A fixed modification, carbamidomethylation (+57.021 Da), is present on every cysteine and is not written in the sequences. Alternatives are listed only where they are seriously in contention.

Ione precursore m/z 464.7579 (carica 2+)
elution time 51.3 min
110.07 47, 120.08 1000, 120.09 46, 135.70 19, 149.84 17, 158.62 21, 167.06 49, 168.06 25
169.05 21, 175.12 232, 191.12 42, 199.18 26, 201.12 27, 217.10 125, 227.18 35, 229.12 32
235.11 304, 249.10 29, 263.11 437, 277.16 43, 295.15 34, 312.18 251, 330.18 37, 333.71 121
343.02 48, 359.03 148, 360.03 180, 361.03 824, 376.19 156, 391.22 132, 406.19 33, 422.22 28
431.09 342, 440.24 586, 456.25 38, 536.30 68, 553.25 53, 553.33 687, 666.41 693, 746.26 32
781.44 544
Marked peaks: {"y(1)": 175.12, "y(2)": 312.18, "y(3)": 440.24, "y(4)": 553.33, "y(4)++": 277.16, "y(5)": 666.41, "y(5)++": 333.71, "y(6)": 781.44, "y(6)++": 391.22, "b(2)": 263.11, "b(3)": 376.19, "y(2)-NH3": 295.15, "y(4)-NH3": 536.30, "a(2)": 235.11, "parent-NH3++": 456.25, "LL-CO internal": 199.18, "DL-CO internal": 201.12, "LL internal": 227.18, "DL internal": 229.12, "imm. H": 110.07, "imm. F": 120.08}
Peptide call: FDLLQHR
Confidence: near certain, 99%
Other candidates: none close
Modifications: none; Formula: C42H65N13O11; Protein's organism: Homo sapiens; Observed mass: 927.501 Da

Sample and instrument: Origin (species): Homo sapiens. Peptides were fragmented with HCD.